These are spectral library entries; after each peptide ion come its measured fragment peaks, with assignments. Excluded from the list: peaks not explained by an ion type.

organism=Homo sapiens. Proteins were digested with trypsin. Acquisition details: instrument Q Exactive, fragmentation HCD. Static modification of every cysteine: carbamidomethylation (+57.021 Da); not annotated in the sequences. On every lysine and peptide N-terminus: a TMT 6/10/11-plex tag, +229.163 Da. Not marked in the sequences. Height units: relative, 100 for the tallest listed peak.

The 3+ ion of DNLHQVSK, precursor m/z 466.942
230.170	36	whole tag
266.124	7	HQ internal
336.715	8	y4-H2O++
345.197	19	b1+
355.194	13	b4++
376.276	26	y1+
414.249	2	y5++
419.223	12	b5++
431.245	15	a2+
459.240	78	b2+
461.267	3	parent-NH3+++
463.307	75	y2+
544.329	63	a3+
562.376	45	y3+
572.324	100	b3+
672.425	3	y4-H2O+
673.406	15	y4-NH3+
681.389	12	a4+
690.433	19	y4+
709.384	17	b4+
Probability: 0.99